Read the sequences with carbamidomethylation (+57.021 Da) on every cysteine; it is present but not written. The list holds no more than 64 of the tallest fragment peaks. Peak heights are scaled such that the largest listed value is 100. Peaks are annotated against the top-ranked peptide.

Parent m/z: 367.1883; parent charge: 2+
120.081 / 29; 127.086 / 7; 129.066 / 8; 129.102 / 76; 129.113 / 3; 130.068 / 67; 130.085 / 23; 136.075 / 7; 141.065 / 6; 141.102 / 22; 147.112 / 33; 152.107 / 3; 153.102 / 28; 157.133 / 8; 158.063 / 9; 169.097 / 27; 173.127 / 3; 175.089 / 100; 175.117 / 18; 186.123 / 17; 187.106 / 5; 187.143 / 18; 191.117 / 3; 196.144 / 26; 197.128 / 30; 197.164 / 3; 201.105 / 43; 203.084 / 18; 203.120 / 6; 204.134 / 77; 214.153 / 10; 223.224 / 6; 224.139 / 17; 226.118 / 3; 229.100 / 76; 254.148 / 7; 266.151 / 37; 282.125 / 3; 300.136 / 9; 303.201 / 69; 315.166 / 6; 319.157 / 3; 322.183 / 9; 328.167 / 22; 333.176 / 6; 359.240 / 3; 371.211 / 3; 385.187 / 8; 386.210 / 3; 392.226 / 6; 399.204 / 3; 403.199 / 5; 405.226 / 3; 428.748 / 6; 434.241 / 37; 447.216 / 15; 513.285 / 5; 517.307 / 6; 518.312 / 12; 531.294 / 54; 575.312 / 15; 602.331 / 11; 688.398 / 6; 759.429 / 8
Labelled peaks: 147.11 (y1), 204.13 (y2), 303.20 (y3), 434.24 (y4), 531.29 (y5), 266.15 (y5²⁺), 602.33 (y6), 203.08 (b2), 300.14 (b3), 129.10 (y1-H2O), 130.09 (y1-NH3), 186.12 (y2-H2O), 187.11 (y2-NH3), 282.13 (b3-H2O), 175.09 (a2), 328.17 (int(PMV)), 385.19 (int(PMVG)), 399.20 (int(APMV))
Candidate: MAPMVGK (secure)
Monoisotopic mass: 732.3663 Da; Intensity explained: 50%; Protein's organism: Mus musculus; Neutral mass: 732.362 Da; Stretches of unproven order: none

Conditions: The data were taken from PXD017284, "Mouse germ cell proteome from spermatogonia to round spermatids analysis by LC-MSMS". In terms of species, the sample is from Mus musculus. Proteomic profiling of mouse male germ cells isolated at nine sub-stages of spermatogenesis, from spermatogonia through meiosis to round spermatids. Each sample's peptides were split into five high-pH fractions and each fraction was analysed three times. The digestion used trypsin. Acquired on Q Exactive HF with HCD.